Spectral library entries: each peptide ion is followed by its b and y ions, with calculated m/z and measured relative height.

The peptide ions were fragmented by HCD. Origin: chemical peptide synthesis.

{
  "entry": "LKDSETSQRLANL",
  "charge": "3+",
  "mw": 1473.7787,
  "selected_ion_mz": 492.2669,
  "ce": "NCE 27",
  "mz": [132.1019, 242.1863, 246.1448, 287.1476, 317.1819, 337.6714, 357.2133, 357.7165, 381.1874, 430.2660, 444.2453, 445.2167, 451.7563, 523.2673, 559.7936, 573.2878, 579.8093, 586.3671, 615.3279, 617.3071, 672.3493, 674.3356, 681.3546, 714.4257, 761.3676, 801.4577, 889.4261, 902.5054, 1045.5272],
  "rel_int": [43, 19, 19, 4, 3, 8, 9, 1, 2, 1, 3, 1, 1, 22, 1, 12, 21, 7, 48, 1, 100, 7, 3, 11, 1, 8, 1, 1, 1],
  "annotation": ["y1", "b2", "y2", "b5^2", "y3", "b6^2", "b3", "y6^2", "b7^2", "y4", "b4", "b8^2", "y8^2", "b9^2", "y10^2", "b5", "b10^2", "y5", "b11^2", "y11^2", "b12^2", "b6", "y12^2", "y6", "b7", "y7", "b8", "y8", "b9"]
}

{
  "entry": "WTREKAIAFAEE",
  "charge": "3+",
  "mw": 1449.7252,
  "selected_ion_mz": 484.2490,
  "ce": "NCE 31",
  "mz": [148.0604, 277.1030, 288.1343, 351.1901, 386.7086, 443.2507, 444.2354, 478.7693, 552.3035, 573.2780, 587.8220, 652.3433, 701.3729, 772.4100, 885.4941, 956.5312],
  "rel_int": [100, 5, 2, 1, 4, 7, 1, 15, 18, 4, 15, 9, 3, 7, 8, 9],
  "annotation": ["y1", "y2", "b2", "b5^2", "b6^2", "b7^2", "b3", "b8^2", "b9^2", "b4", "b10^2", "b11^2", "b5", "b6", "b7", "b8"]
}

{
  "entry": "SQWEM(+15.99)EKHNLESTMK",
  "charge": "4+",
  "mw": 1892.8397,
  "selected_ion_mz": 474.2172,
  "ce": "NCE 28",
  "mz": [147.1128, 216.0979, 278.1533, 379.2010, 455.2163, 466.2330, 480.2344, 498.2305, 544.2819, 560.2570, 593.7509, 595.2756, 682.3209, 708.3597, 746.8422, 822.4026, 959.4615],
  "rel_int": [46, 59, 13, 9, 2, 29, 13, 9, 3, 100, 4, 36, 25, 11, 24, 10, 4],
  "annotation": ["y1", "b2", "y2", "y3", "y11^3", "y4", "y8^2", "y12^3", "y9^2", "y13^3", "b9^2", "y5", "y11^2", "y6", "y12^2", "y7", "y8"]
}

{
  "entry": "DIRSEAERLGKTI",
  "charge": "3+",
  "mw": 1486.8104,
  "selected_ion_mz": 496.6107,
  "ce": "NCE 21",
  "mz": [132.1019, 233.1496, 344.2292, 401.1905, 444.2691, 564.2938, 601.2940, 628.3413, 678.8651],
  "rel_int": [22, 37, 5, 6, 20, 5, 10, 100, 28],
  "annotation": ["y1", "y2", "y6^2", "b7^2", "y8^2", "b10^2", "b5", "b11^2", "b12^2"]
}

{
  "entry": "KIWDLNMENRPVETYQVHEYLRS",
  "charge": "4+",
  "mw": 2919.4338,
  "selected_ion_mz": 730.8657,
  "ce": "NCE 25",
  "mz": [106.0499, 242.1863, 262.1510, 375.2350, 402.7036, 428.2656, 452.2378, 538.2984, 543.2925, 630.9868, 667.3409, 673.3315, 752.0406, 755.6954, 793.3901, 795.0548, 804.3999, 810.9045, 831.7324, 863.9327, 893.7589, 903.4683, 931.4536, 945.4644, 1009.4937, 1010.4978, 1059.0278, 1189.5815],
  "rel_int": [5, 14, 4, 4, 21, 5, 4, 8, 8, 22, 22, 7, 7, 15, 33, 9, 24, 6, 24, 6, 100, 10, 55, 7, 18, 8, 8, 4],
  "annotation": ["y1", "b2", "y2", "y3", "y6^2", "b3", "y7^2", "y4", "b4", "y15^3", "y5", "b16^3", "b18^3", "y18^3", "y19^3", "b19^3", "y6", "y13^2", "y20^3", "b14^2", "y21^3", "y7", "y22^3", "b15^2", "b16^2", "y16^2", "b17^2", "y19^2"]
}

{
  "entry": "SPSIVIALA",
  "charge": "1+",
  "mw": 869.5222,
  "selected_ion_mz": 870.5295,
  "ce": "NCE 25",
  "mz": [185.0921, 203.1390, 272.1241, 274.1761, 385.2082, 387.2602, 484.2766, 486.3286, 597.3607, 668.3978, 781.4818],
  "rel_int": [2, 1, 3, 2, 18, 2, 70, 3, 58, 100, 62],
  "annotation": ["b2", "y2", "b3", "y3", "b4", "y4", "b5", "y5", "b6", "b7", "b8"]
}

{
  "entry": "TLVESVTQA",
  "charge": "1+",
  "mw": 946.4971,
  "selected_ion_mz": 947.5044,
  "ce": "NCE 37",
  "mz": [215.1390, 218.1135, 314.2074, 319.1612, 443.2500, 530.2820, 730.3981],
  "rel_int": [100, 7, 29, 8, 9, 5, 1],
  "annotation": ["b2", "y2", "b3", "y3", "b4", "b5", "b7"]
}

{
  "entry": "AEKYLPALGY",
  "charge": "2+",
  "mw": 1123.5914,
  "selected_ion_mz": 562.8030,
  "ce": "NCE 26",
  "mz": [182.0812, 201.0870, 239.1026, 329.1819, 351.6947, 352.1867, 387.2133, 423.2238, 443.7553, 472.2660, 492.2453, 520.2766, 605.3293, 633.3607, 702.3821, 773.4192, 796.4240, 886.5033, 924.5189, 943.5247, 1053.5615],
  "rel_int": [51, 7, 100, 4, 3, 20, 5, 3, 8, 7, 9, 84, 60, 5, 4, 51, 1, 68, 13, 28, 1],
  "annotation": ["y1", "b2", "y2", "b3", "b6^2", "y3", "b7^2", "y4", "b8^2", "b9^2", "b4", "y5", "b5", "y6", "b6", "b7", "y7", "b8", "y8", "b9", "y9"]
}

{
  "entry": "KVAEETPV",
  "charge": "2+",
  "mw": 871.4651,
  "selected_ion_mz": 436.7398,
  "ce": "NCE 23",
  "mz": [118.0863, 215.1390, 228.1707, 279.1501, 299.2078, 316.1867, 329.6740, 378.2003, 428.2504, 445.2293, 557.2930, 574.2719, 658.3406, 755.3934],
  "rel_int": [1, 100, 1, 1, 2, 4, 1, 1, 2, 1, 5, 1, 39, 1],
  "annotation": ["y1", "y2", "b2", "b5^2", "b3", "y3", "b6^2", "b7^2", "b4", "y4", "b5", "y5", "b6", "b7"]
}

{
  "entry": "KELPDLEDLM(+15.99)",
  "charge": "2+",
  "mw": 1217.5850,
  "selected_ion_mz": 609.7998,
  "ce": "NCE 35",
  "mz": [166.0532, 258.1448, 279.1373, 371.2289, 394.1642, 413.2213, 468.2816, 523.2068, 583.3086, 636.2909, 696.3926, 825.4352, 848.3706, 940.4622, 961.4547, 1053.5463],
  "rel_int": [100, 7, 22, 30, 4, 1, 1, 1, 12, 1, 10, 7, 7, 31, 1, 10],
  "annotation": ["y1", "b2", "y2", "b3", "y3", "b7^2", "b4", "y4", "b5", "y5", "b6", "b7", "y7", "b8", "y8", "b9"]
}